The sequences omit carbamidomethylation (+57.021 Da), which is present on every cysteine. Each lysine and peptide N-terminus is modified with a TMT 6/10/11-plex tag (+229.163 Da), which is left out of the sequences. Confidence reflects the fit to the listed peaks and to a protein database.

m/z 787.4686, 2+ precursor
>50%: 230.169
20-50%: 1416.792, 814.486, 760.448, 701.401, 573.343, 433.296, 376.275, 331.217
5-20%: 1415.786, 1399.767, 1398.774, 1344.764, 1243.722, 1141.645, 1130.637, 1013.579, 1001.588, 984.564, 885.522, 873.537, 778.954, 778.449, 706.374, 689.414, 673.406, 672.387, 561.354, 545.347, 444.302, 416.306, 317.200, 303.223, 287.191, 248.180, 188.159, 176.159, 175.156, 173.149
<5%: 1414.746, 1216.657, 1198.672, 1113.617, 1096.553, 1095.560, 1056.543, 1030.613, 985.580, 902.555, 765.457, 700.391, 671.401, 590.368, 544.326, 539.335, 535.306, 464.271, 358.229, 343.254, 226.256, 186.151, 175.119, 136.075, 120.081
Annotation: y1 +K (376.275); y2 +G (433.296); y3 +Q (561.354); y4 +Q (689.414); y5 +A (760.448); y6 +L (873.537); y7 +Q (1001.588); y8 +E (1130.637); y9 +L (1243.722); b1 +T (331.217); b2 +L (444.302); b3 +E (573.343); b4 +Q (701.401); b5 +L (814.486); b6 +A (885.522); b7 +Q (1013.579); b8 +Q (1141.645); y3-NH3 (544.326); y4-H2O (671.401); y4-NH3 (672.387); y7-NH3 (984.564); y8-NH3 (1113.617); a1 (303.223); a2 (416.306); a3 (545.347); a4 (673.406); a7 (985.580); p-NH3 2+ (778.954); intact tag (230.169)
Peptide matches:
* TLEQLAQQGK | very strong, 99%
Calculated mass: 1572.9241 Da
Precursor error: -0.9 ppm
Explained intensity: 70%
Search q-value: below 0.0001
Source protein: Homologous-pairing protein 2 homolog (PSMC3IP, Q9P2W1)
Protein's organism: Homo sapiens
Order not fixed by the main ion series: none

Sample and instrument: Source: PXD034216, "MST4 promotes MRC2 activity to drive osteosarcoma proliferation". The biological material was derived from Homo sapiens. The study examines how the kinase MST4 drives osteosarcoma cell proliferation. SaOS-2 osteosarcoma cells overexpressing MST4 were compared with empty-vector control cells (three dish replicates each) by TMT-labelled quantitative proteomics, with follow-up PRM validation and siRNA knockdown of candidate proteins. The sample: strain: SaOS-2; material: osteosarcoma cells; tmt mix: MST4 overexpression and empty vector control, three replicates each. The proteins had been digested by trypsin. Fragmentation: HCD; instrument: Orbitrap Fusion.